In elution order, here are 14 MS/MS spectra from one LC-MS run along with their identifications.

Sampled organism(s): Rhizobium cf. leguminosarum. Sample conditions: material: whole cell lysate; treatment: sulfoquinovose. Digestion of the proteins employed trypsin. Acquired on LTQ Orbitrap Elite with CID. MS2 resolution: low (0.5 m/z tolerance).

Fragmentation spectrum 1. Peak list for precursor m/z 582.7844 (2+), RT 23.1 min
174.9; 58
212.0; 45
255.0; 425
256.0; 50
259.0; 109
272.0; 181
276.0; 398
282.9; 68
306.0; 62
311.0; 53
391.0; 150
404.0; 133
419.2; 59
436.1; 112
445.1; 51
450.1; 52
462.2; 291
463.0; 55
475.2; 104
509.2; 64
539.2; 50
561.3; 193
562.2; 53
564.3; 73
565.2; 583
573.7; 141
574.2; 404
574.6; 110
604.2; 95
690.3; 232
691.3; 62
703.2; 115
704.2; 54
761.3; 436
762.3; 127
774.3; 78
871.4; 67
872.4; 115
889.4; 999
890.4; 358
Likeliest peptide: FQQAEVATDR (confidence 99%)
Elemental formula: C49H77N15O18; Theoretical neutral mass: 1163.5571 Da; Bond coverage: 8 of 9
What each peak is: 174.9 y1; 259.0 b2-NH3; 272.0 y2-H2O or y5-H2O^2; 276.0 b2; 391.0 y3; 404.0 b3; 462.2 y4; 463.0 y4 isotope; 475.2 b4; 509.2 y9^2; 561.3 y5; 562.2 y5 isotope; 574.2 precursor-H2O^2; 604.2 b5; 690.3 y6; 691.3 y6 isotope; 703.2 b6; 704.2 b6 isotope; 761.3 y7; 762.3 y7 isotope; 774.3 b7; 871.4 y8-H2O; 872.4 y8-NH3; 889.4 y8; 890.4 y8 isotope

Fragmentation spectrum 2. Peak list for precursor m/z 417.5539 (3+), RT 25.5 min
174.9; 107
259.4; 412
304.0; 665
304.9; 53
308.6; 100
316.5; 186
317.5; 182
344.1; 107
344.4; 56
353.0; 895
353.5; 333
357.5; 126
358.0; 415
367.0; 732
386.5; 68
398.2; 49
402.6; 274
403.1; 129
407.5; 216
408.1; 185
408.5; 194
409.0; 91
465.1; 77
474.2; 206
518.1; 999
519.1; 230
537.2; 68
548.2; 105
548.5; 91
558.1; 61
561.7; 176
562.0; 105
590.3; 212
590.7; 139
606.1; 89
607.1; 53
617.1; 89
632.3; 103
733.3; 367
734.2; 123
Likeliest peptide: AGTHIGPVVDER (confidence 99%)
Elemental formula: C53H87N17O18; Theoretical neutral mass: 1249.6415 Da; Bond coverage: 9 of 11
What each peak is: 174.9 y1; 259.4 y4^2; 304.0 y2; 308.6 b7-H2O^2; 357.5 y6^2; 367.0 b4; 386.5 y7^2; 465.1 b10-H2O^2; 474.2 b10^2; 518.1 y4; 519.1 y4 isotope; 537.2 b6; 561.7 y10^2; 590.3 y11^2; 617.1 y5; 733.3 b8; 734.2 b8 isotope

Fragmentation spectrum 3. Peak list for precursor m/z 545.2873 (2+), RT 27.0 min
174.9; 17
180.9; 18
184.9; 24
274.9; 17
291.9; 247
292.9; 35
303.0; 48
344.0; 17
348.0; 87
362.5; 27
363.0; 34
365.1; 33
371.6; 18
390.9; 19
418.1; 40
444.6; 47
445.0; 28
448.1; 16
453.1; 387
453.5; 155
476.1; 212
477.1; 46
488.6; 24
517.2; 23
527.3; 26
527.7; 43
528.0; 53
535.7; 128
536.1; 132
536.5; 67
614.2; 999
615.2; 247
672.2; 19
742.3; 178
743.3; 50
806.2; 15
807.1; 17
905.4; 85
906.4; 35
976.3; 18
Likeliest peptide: LAYQPVNER (confidence 99%)
Elemental formula: C48H76N14O15; Theoretical neutral mass: 1088.5615 Da; Bond coverage: 6 of 8
What each peak is: 348.0 b3; 418.1 y3; 453.1 y7^2; 476.1 b4; 477.1 b4 isotope; 488.6 y8^2; 517.2 y4; 536.1 precursor-H2O^2; 614.2 y5; 615.2 y5 isotope; 672.2 b6; 742.3 y6; 743.3 y6 isotope; 905.4 y7; 906.4 y7 isotope

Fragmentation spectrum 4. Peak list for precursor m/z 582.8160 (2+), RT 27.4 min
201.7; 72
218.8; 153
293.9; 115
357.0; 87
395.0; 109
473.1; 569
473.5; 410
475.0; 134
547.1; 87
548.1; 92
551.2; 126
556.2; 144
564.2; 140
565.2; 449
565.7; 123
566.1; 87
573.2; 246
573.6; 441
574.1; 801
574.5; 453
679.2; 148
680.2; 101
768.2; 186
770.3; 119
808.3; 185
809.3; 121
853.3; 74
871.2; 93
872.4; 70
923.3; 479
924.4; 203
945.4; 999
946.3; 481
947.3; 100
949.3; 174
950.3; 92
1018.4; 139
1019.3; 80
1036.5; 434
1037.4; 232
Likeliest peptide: KLDEQGVTFK (confidence 99%)
Elemental formula: C52H85N13O17; Theoretical neutral mass: 1163.6186 Da; Bond coverage: 8 of 9
What each peak is: 293.9 y2; 357.0 b3; 395.0 y3; 551.2 y5; 574.1 precursor-H2O^2; 574.5 precursor-NH3^2; 679.2 y6; 770.3 b7; 808.3 y7; 809.3 y7 isotope; 853.3 b8-H2O; 871.2 b8; 923.3 y8; 924.4 y8 isotope; 1018.4 b9; 1036.5 y9; 1037.4 y9 isotope

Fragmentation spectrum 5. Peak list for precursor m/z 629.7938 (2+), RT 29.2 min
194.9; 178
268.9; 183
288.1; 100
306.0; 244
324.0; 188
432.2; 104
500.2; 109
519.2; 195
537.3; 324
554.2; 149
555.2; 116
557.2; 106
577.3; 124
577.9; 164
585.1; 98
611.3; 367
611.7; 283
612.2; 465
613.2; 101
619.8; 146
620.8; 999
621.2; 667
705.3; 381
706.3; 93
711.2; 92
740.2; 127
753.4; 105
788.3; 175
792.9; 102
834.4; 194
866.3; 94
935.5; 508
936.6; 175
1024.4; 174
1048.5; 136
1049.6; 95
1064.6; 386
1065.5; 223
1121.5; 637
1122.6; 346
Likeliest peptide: HGETEWSLSGR (confidence 99%)
Elemental formula: C53H79N17O19; Theoretical neutral mass: 1257.5738 Da; Bond coverage: 7 of 10
What each peak is: 194.9 b2; 306.0 b3-H2O; 324.0 b3; 432.2 y4; 519.2 y5; 554.2 b5; 620.8 precursor-H2O^2; 705.3 y6; 706.3 y6 isotope; 740.2 b6; 834.4 y7; 935.5 y8; 936.6 y8 isotope; 1064.6 y9; 1065.5 y9 isotope; 1121.5 y10; 1122.6 y10 isotope

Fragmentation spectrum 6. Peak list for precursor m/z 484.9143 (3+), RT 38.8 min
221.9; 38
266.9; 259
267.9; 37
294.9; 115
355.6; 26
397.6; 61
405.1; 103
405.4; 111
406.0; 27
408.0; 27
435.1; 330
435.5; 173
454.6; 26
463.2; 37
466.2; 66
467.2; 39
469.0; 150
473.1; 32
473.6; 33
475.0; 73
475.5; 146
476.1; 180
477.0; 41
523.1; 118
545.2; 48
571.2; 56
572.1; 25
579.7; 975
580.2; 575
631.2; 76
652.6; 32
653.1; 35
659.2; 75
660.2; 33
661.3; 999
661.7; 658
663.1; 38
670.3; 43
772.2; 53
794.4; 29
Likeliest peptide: MYLNHYGVAVGTK (confidence 99%)
Elemental formula: C66H101N17O18S; Theoretical neutral mass: 1451.7231 Da; Bond coverage: 7 of 12
What each peak is: 266.9 a2; 294.9 b2; 397.6 y8^2; 408.0 b3; 466.2 y9^2; 475.0 y5; 523.1 y10^2; 579.7 y11^2; 631.2 y7; 659.2 b5; 660.2 b5 isotope; 661.3 y12^2; 794.4 y8

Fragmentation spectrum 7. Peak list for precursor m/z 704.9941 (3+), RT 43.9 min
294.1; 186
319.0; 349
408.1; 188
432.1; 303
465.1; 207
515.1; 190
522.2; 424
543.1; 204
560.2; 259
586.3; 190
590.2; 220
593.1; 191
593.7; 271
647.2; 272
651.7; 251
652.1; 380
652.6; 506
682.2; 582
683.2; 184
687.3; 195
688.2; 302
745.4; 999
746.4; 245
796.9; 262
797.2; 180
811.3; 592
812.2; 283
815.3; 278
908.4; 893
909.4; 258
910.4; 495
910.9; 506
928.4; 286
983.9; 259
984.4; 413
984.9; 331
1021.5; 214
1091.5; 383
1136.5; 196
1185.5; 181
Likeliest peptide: KSVQDEQITC[+57.0215]LEC[+57.0215]GGNFK (confidence 99%)
Elemental formula: C87H141N25O32S2; Theoretical neutral mass: 2111.9616 Da; Bond coverage: 9 of 17
What each peak is: 294.1 y2; 408.1 y3 or b7^2; 465.1 y4; 515.1 b9^2; 522.2 y5; 543.1 y9^2; 586.3 b10-H2O^2; 593.7 y10^2; 652.1 b11^2; 682.2 y6; 683.2 y6 isotope; 687.3 b6; 811.3 y7; 812.2 y7 isotope; 815.3 b7; 910.4 b16^2 or b8-H2O; 928.4 b8; 983.9 b17^2 or y17-H2O^2; 1185.5 y10

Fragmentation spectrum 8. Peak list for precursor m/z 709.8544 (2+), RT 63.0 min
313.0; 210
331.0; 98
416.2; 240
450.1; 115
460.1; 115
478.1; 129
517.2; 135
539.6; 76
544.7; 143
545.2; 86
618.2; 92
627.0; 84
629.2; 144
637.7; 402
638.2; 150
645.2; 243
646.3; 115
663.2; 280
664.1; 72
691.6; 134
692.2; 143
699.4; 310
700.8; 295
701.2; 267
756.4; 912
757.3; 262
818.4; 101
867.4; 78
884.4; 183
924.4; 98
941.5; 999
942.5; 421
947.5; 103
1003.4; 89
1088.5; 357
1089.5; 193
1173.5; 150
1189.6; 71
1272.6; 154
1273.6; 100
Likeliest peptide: GSWFGQGPGEGIVK (confidence 99%)
Elemental formula: C65H95N17O19; Theoretical neutral mass: 1417.6990 Da; Bond coverage: 9 of 13
What each peak is: 331.0 b3; 416.2 y4; 450.1 a4; 460.1 b4-H2O; 478.1 b4; 517.2 b5-H2O; 544.7 y11^2; 637.7 y12^2; 645.2 b6-H2O; 663.2 b6; 664.1 b6 isotope; 692.2 a7; 699.4 y7; 700.8 precursor-H2O^2; 756.4 y8; 757.3 y8 isotope; 867.4 y9-NH3; 884.4 y9; 924.4 y10-NH3; 941.5 y10; 942.5 y10 isotope; 1003.4 b10; 1088.5 y11; 1089.5 y11 isotope; 1173.5 b12; 1272.6 b13; 1273.6 b13 isotope

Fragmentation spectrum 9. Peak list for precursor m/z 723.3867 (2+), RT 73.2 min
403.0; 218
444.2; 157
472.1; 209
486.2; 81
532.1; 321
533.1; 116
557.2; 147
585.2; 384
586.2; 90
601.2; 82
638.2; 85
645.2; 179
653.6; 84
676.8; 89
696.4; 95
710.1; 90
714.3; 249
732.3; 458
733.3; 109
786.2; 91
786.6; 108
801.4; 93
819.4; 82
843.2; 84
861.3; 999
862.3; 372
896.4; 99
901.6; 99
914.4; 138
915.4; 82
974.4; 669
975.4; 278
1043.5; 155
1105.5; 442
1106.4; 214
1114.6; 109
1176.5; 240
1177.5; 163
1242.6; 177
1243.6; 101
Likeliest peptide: IGVAMIESLEAQGK (confidence 99%)
Elemental formula: C62H108N16O21S; Theoretical neutral mass: 1444.7596 Da; Bond coverage: 11 of 13
What each peak is: 403.0 y4; 444.2 a5; 472.1 b5; 532.1 y5; 533.1 y5 isotope; 557.2 a6; 585.2 b6; 586.2 b6 isotope; 638.2 y12^2; 645.2 y6; 696.4 b7-H2O; 732.3 y7; 733.3 y7 isotope; 801.4 b8; 843.2 y8-H2O; 861.3 y8; 862.3 y8 isotope; 896.4 b9-H2O; 914.4 b9; 915.4 b9 isotope; 974.4 y9; 975.4 y9 isotope; 1043.5 b10; 1105.5 y10; 1106.4 y10 isotope; 1114.6 b11; 1176.5 y11; 1177.5 y11 isotope; 1242.6 b12; 1243.6 b12 isotope

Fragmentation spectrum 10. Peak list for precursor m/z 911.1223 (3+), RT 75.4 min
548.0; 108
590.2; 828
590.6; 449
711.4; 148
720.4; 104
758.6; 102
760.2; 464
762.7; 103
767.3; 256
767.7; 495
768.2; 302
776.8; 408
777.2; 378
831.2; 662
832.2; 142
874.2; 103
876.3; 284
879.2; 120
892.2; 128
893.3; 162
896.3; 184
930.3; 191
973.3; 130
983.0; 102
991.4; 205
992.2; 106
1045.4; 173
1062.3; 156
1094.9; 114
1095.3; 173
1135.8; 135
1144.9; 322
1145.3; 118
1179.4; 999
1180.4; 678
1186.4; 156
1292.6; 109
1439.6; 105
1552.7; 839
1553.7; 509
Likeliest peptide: GTGDIVVTSSVAGHSAIPWEPVYSSSK (confidence 90%)
Elemental formula: C121H187N31O41; Theoretical neutral mass: 2730.3501 Da; Bond coverage: 8 of 26
What each peak is: 590.2 y10^2; 711.4 b16-H2O^2; 720.4 b16^2; 767.3 y7; 776.8 b17^2; 892.2 y26^3; 896.3 y8; 983.0 b20^2; 1045.4 y20^2; 1095.3 y21^2; 1144.9 y22^2; 1179.4 y10; 1180.4 y10 isotope; 1292.6 y11; 1439.6 b16; 1552.7 b17; 1553.7 b17 isotope

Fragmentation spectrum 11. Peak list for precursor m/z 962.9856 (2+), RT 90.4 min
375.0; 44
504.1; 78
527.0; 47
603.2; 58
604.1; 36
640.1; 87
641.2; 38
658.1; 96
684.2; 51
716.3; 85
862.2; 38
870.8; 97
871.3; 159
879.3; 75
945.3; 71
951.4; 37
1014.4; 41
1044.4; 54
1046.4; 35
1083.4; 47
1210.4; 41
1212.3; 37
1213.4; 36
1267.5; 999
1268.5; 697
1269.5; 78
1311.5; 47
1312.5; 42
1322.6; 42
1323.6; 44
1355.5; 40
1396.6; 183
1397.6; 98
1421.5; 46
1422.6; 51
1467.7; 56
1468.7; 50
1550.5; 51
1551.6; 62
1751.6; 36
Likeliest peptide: AITGDAEPYQYLVESIR (confidence 99%)
Elemental formula: C86H133N21O29; Theoretical neutral mass: 1923.9578 Da; Bond coverage: 9 of 16
What each peak is: 375.0 y3; 504.1 y4; 603.2 y5; 640.1 b7-H2O; 641.2 b7-H2O isotope; 658.1 b7; 716.3 y6; 871.3 y15^2; 879.3 y7; 1046.4 b10; 1267.5 y10; 1268.5 y10 isotope; 1322.6 b12; 1323.6 b12 isotope; 1396.6 y11; 1397.6 y11 isotope; 1421.5 b13; 1422.6 b13 isotope; 1467.7 y12; 1468.7 y12 isotope; 1550.5 b14

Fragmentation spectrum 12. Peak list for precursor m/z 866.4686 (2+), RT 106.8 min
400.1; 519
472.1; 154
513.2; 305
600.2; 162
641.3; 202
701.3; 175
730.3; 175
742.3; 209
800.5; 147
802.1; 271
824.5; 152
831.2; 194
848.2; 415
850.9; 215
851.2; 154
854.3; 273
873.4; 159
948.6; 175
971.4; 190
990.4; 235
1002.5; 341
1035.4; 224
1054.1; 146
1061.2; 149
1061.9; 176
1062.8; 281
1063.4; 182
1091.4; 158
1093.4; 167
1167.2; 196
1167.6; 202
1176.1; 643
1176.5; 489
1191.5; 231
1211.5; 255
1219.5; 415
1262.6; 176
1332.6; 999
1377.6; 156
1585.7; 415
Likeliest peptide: VAAIDFLEMTQLPGVK (confidence 99%)
Elemental formula: C79H130N18O23S; Theoretical neutral mass: 1730.9277 Da; Bond coverage: 9 of 15
What each peak is: 400.1 y4; 513.2 y5; 600.2 b6-NH3; 641.3 y6; 730.3 b7; 742.3 y7; 873.4 y8; 990.4 b9; 1002.5 y9; 1091.4 b10; 1191.5 a11; 1219.5 b11; 1262.6 y11; 1332.6 b12; 1377.6 y12; 1585.7 b15

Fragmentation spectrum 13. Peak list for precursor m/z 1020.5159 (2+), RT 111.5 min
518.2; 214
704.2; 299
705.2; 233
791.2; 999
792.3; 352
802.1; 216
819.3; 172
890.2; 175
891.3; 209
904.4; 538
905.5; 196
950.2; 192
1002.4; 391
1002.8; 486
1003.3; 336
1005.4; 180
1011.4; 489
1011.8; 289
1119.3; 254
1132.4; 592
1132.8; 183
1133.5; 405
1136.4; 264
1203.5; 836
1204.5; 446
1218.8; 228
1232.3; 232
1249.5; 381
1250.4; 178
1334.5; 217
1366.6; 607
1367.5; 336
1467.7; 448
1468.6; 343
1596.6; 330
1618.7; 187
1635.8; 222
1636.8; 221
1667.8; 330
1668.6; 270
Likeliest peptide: QMIAETYADLLSSVIEEK (confidence 99%)
Elemental formula: C89H146N20O32S; Theoretical neutral mass: 2039.0133 Da; Bond coverage: 11 of 17
What each peak is: 518.2 y4; 704.2 y6; 791.2 y7; 792.3 y7 isotope; 819.3 b7-H2O; 890.2 b8-H2O; 891.3 b8-NH3; 904.4 y8; 905.5 y8 isotope; 1005.4 b9-H2O; 1011.4 precursor-H2O^2; 1119.3 b10-NH3; 1132.4 y10; 1136.4 b10; 1203.5 y11; 1204.5 y11 isotope; 1249.5 b11; 1250.4 b11 isotope; 1366.6 y12; 1367.5 y12 isotope; 1467.7 y13; 1468.6 y13 isotope; 1596.6 y14; 1618.7 b15-NH3; 1635.8 b15; 1636.8 b15 isotope; 1667.8 y15; 1668.6 y15 isotope

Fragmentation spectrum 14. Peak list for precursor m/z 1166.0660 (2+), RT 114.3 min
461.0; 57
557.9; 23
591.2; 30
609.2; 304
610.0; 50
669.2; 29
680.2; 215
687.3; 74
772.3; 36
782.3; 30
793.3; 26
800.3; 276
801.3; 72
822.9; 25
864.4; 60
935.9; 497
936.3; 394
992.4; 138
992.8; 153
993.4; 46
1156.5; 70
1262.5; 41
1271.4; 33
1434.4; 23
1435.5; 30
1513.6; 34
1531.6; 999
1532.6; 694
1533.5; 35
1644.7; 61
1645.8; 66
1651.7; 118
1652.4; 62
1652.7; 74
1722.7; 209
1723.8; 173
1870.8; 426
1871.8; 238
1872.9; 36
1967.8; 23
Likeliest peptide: AFELPELPYDYEALAPFMSK (confidence 99%)
Elemental formula: C111H159N21O32S; Theoretical neutral mass: 2330.1181 Da; Bond coverage: 11 of 19
What each peak is: 591.2 y5-H2O; 609.2 y5; 610.0 y5 isotope; 669.2 b6-H2O; 680.2 y6; 687.3 b6; 772.3 a7; 782.3 b7-H2O; 793.3 y7; 800.3 b7; 801.3 b7 isotope; 822.9 y14^2; 864.4 y8; 935.9 y16^2; 992.8 y17^2; 993.4 y9; 1156.5 y10; 1271.4 y11; 1513.6 y13-H2O; 1531.6 y13; 1532.6 y13 isotope; 1644.7 y14; 1645.8 y14 isotope; 1651.7 b14; 1722.7 b15; 1723.8 b15 isotope; 1870.8 y16; 1871.8 y16 isotope